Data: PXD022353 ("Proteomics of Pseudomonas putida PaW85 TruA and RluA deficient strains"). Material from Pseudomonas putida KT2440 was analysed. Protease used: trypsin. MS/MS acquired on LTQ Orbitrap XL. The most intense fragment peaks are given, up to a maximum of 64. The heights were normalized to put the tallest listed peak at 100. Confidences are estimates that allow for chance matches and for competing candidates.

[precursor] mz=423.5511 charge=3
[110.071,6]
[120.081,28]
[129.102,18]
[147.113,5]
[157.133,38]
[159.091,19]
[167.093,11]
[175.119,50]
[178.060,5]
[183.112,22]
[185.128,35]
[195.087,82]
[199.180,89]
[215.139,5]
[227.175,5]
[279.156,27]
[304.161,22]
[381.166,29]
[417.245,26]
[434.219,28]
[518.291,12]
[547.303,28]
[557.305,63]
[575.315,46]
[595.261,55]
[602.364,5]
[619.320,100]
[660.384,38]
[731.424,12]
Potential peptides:
1) GHWVDVGTLER: 99%
Modified residues: none
Elemental formula: C56H85N17O17
Error: +0.4 ppm
Intensity explained: 50%
Taxon: Pseudomonas putida
Interpreted peaks: 110.071 = immonium H, 159.091 = immonium W, 167.093 = a2, 175.119 = y1, 195.087 = b2, 215.139 = internal TL, 279.156 = y5-H2O++, 304.161 = y2, 381.166 = b3, 417.245 = y3, 518.291 = y4, 557.305 = y5-H2O, 575.315 = y5, 595.261 = b5